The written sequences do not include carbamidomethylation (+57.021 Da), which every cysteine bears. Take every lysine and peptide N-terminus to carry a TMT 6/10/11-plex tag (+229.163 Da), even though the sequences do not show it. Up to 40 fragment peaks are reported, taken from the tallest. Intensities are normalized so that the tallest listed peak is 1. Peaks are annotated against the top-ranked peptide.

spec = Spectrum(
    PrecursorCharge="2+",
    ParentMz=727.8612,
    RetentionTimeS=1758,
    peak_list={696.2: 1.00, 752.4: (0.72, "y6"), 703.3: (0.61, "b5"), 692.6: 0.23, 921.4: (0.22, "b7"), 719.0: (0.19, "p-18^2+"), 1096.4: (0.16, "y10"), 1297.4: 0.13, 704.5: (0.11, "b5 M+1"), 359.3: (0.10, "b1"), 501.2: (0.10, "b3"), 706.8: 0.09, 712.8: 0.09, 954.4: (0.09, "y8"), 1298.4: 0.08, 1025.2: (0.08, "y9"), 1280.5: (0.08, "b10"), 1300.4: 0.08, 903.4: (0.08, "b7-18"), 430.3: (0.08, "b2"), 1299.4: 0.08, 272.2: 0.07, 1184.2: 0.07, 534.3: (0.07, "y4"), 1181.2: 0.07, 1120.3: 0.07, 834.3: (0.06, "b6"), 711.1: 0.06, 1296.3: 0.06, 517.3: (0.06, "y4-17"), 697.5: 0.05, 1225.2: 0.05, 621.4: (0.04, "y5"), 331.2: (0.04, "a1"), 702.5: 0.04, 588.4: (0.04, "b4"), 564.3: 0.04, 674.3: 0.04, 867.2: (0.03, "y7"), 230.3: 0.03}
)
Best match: EAASDMSPYVR
Conf.: 99%
Mods: only the fixed ones | Intensity explained: 55% | Cleavages seen: 8 of 10 | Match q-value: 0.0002 | Species: Homo sapiens | Measured neutral mass: 1453.708 Da | Order taken from the database: P8-V10

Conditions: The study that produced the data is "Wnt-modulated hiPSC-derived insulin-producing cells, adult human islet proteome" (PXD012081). Organism(s): Homo sapiens. Recorded for this sample: run type: fraction series; material: hiPSC-derived pancreatic endocrine cells and adult pancreatic islets (mixed in TMT pool); extract: basic pH reversed-phase peptide fraction. The enzyme used for digestion was trypsin. Fragmentation by CID; spectra measured on Orbitrap Fusion. Expect fragment mass errors of up to 0.5 m/z.